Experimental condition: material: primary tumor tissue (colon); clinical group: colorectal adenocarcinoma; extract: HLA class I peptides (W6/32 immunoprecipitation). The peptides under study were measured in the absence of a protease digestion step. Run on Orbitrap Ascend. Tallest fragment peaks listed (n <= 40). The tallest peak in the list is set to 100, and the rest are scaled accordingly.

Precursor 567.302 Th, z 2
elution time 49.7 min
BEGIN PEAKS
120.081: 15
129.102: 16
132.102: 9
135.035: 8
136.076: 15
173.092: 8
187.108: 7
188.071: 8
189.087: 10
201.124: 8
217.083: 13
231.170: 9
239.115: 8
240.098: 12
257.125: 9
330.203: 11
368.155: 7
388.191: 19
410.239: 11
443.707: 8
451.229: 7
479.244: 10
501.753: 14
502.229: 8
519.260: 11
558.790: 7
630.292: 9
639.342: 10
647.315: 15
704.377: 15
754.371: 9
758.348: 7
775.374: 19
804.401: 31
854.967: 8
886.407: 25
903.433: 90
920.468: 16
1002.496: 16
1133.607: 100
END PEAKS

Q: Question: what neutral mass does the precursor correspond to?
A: 1132.589 Da, obtained as 2 × (m/z − 1.00728).

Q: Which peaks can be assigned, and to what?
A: y1 +L 132.102, y2 +V 231.170, b4 519.260, b5 +Q 647.315, b6 +Q 775.374, b6^2+ 388.191, b7 +Q 903.433, b8 +V 1002.496, b8^2+ 501.753, b4-17 502.229, b5-17 630.292, b6-17 758.348, b7-17 886.407, b7-17^2+ 443.707, parent-17^2+ 558.790, internal QQ 257.125, imm F 120.081

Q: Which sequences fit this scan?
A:
1) KDFQQQQVL	high